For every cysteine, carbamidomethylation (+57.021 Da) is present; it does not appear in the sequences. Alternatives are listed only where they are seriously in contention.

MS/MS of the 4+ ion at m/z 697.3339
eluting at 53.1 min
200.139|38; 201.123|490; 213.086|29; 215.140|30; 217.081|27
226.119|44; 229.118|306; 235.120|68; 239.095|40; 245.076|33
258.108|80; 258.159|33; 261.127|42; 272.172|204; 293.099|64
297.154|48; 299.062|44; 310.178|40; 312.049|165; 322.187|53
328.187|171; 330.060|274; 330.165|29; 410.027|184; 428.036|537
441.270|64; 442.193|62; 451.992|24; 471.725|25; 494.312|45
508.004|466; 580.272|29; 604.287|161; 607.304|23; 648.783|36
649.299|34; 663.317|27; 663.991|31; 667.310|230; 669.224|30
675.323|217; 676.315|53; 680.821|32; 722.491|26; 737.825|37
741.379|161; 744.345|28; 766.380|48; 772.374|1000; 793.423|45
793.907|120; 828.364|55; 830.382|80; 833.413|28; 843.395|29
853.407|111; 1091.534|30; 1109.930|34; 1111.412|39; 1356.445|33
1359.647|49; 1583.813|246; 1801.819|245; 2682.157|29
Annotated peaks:
| m/z | ion |
|---|---|
| 604.287 | y4 |
| 675.323 | y5 +A |
| 772.374 | y6 +P |
| 853.407 | y22+++ |
| 229.118 | b2 +DI |
| 328.187 | b3 +V |
| 441.270 | b4 +L |
| 1359.647 | b11 |
| 843.395 | b15++ |
| 310.178 | b3-H2O |
| 201.123 | a2 |
| 297.154 | internal PAQ |
| 330.165 | internal DLT |
| 442.193 | internal PTGAD |
| 669.224 | internal PCCHN |
Best match: DIVLLHPCCHNPTGADLTPAQWDR
Assignment confidence: good
Mods: only the fixed ones; Chemical formula: C120H184N36O37S2; Calculated monoisotopic mass: 2785.3065 Da; Error: +0.0 ppm; Share of listed intensity explained: 39%; Cleavages seen: 8 of 23; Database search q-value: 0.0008; Precursor neutral mass: 2785.306 Da; Order not shown by the fragments: D1-I2, L5-N11, P12-A15, D16-T18, Q21-R24

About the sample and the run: Proteins were digested with trypsin.